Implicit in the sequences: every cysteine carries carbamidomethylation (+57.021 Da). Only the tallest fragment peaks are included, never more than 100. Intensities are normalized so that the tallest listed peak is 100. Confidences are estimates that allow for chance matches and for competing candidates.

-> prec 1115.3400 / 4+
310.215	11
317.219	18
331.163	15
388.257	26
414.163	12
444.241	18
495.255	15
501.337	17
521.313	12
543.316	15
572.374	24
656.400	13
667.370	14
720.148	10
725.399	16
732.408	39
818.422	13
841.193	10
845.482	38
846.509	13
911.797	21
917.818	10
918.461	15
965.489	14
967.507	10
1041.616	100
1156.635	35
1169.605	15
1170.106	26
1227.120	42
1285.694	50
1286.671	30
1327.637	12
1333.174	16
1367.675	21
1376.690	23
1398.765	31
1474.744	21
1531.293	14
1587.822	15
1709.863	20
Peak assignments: 317.219 -> y2 +K[+42.0106]K | 388.257 -> y3 +A | 501.337 -> y4 +L | 572.374 -> y5 +A | 732.408 -> y6 +C | 845.482 -> y7 +L | 1041.616 -> y9 +PV | 521.313 -> y9++ | 1156.635 -> y10 +D | 1285.694 -> y11 +E | 1398.765 -> y12 +L | 331.163 -> b3 +SKD | 444.241 -> b4 +I | 543.316 -> b5 +V | 656.400 -> b6 +L | 1169.605 -> b21++ | 1227.120 -> b22++ +D | 818.422 -> b22+++ | 1367.675 -> b25-NH3++ | 310.215 -> internal-PVL | 414.163 -> internal-DPNS | 495.255 -> internal-PNSPV | 667.370 -> internal-PVLLED | 1170.106 -> b21++ iso1
Sequences that fit:
  SKDIVLVAYSALGSHREEPWVDPNSPVLLEDPVLCALAK[+42.0106]K (90%)
Modified residues: acetylation on K39
Formula: C201H321N51O61S
Intensity explained: 70%
Backbone bonds with an ion: 16 of 39

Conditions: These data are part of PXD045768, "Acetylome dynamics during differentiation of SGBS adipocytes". Species: Homo sapiens. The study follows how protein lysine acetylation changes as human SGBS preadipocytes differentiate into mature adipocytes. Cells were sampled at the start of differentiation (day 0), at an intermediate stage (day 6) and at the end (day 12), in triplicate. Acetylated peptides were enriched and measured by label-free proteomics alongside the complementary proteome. The sample: strain: SGBS; material: differentiating adipocytes (cells); treatment: adipogenic differentiation; extract: acetyl-lysine immunoaffinity enriched peptides. Proteins were subjected to digestion with trypsin. Spectra from Q Exactive HF.